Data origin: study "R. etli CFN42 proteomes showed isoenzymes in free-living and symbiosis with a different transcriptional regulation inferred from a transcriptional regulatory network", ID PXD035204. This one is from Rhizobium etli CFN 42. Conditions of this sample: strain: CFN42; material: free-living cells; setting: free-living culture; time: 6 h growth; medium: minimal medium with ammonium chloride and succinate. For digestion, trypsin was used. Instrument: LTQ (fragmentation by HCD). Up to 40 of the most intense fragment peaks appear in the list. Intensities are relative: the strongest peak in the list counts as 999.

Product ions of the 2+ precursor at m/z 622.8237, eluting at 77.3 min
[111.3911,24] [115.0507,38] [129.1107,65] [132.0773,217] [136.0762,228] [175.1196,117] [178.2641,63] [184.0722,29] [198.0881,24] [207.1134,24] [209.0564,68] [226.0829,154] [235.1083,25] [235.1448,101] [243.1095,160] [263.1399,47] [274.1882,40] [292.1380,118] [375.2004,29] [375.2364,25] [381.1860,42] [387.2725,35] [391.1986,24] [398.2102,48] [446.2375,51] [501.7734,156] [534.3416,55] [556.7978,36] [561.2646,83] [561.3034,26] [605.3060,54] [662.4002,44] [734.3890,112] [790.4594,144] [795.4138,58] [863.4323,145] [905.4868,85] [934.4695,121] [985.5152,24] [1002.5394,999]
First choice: NQPDQQFLVR, 0.99
Mods: none
Formula: C54H85N17O17
Monoisotopic mass: 1243.6309 Da
Precursor mass error: +1.5 ppm
Measured neutral mass: 1243.633 Da
Interpreted peaks:
[111.3911,24] [n/a] [115.0507,38] [n/a] [129.1107,65] [n/a] [132.0773,217] [n/a] [136.0762,228] [n/a] [175.1196,117] [y1] [178.2641,63] [n/a] [184.0722,29] [n/a] [198.0881,24] [n/a] [207.1134,24] [n/a] [209.0564,68] [n/a] [226.0829,154] [b2-17] [235.1083,25] [n/a] [235.1448,101] [n/a] [243.1095,160] [b2] [263.1399,47] [n/a] [274.1882,40] [y2] [292.1380,118] [n/a] [375.2004,29] [n/a] [375.2364,25] [n/a] [381.1860,42] [n/a] [387.2725,35] [y3] [391.1986,24] [n/a] [398.2102,48] [n/a] [446.2375,51] [n/a] [501.7734,156] [y8^2] [534.3416,55] [y4] [556.7978,36] [y9-18^2] [561.2646,83] [n/a] [561.3034,26] [n/a] [605.3060,54] [n/a] [662.4002,44] [y5] [734.3890,112] [n/a] [790.4594,144] [y6] [795.4138,58] [n/a] [863.4323,145] [n/a] [905.4868,85] [y7] [934.4695,121] [n/a] [985.5152,24] [y8-17] [1002.5394,999] [y8]